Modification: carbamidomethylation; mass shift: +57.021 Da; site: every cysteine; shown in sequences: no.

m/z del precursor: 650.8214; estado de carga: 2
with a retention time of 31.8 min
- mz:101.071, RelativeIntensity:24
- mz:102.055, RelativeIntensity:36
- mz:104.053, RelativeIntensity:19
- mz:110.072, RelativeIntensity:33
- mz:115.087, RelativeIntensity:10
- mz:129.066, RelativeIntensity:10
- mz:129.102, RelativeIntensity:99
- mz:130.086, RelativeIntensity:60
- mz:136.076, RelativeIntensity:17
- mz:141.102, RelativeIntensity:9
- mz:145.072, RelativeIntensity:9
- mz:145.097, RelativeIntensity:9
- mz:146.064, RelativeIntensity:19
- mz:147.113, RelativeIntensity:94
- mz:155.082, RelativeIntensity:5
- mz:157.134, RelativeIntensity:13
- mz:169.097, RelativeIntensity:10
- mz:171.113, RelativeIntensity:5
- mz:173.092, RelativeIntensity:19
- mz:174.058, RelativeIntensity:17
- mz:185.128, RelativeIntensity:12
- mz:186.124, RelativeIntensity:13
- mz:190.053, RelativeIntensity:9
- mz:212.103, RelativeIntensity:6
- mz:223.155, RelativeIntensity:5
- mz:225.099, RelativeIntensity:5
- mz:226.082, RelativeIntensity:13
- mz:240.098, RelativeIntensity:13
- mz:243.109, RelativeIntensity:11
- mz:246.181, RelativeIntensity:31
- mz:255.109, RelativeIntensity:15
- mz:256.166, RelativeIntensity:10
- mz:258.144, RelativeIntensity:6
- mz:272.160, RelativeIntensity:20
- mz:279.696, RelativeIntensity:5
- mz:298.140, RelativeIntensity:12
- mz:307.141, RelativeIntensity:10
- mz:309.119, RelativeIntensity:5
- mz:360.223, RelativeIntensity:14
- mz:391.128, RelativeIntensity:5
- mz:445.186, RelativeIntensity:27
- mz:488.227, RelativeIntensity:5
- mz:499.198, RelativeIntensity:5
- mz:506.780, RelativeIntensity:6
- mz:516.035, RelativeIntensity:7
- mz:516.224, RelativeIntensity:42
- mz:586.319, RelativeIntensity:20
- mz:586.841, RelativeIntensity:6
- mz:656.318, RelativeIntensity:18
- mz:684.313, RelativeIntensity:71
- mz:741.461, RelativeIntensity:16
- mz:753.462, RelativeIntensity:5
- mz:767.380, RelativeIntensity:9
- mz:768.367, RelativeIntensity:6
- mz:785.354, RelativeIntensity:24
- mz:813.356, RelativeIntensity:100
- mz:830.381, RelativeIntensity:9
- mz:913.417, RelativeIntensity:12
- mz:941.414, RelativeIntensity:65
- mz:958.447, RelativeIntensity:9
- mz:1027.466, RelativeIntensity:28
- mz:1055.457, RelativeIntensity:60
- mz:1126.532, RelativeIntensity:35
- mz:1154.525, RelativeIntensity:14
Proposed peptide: [+42.0106]-MDRAPAEQNVK (prob. 99%)
PTMs: acetylation on the N-terminus
Elemental formula: C53H89N17O19S
Protein: Selenocysteine insertion sequence-binding protein 2-like (Secisbp2l, Q6A098)
Position in protein: 1-11
Observed mass: 1299.628 Da
Peak identities: [(101.071, "imm(Q)"), (102.055, "imm(E)"), (104.053, "imm(M)"), (129.102, "y1-18"), (130.086, "y1-17"), (141.102, "AP-28 internal"), (146.064, "a1"), (147.113, "y1"), (169.097, "AP internal"), (174.058, "b1"), (243.109, "QN internal"), (246.181, "y2"), (298.140, "b5-18^2"), (307.141, "b5^2"), (360.223, "y3"), (445.186, "b3"), (488.227, "a4"), (499.198, "b4-17"), (506.780, "y9^2"), (516.224, "b4"), (656.318, "a6"), (684.313, "b6"), (813.356, "b7"), (913.417, "a8"), (941.414, "b8"), (1027.466, "a9"), (1055.457, "b9"), (1126.532, "a10"), (1154.525, "b10")]

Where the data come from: Origin (species): Mus musculus. The study measures protein turnover and expression of intestinal epithelial cell proteins in mice by in vivo stable isotope labelling over time. Five intestinal segments are compared, and germ-free mice are compared with conventionally raised mice. The sample: fraction: SAX fraction pH 11. The protease here was trypsin. Frag. method: HCD.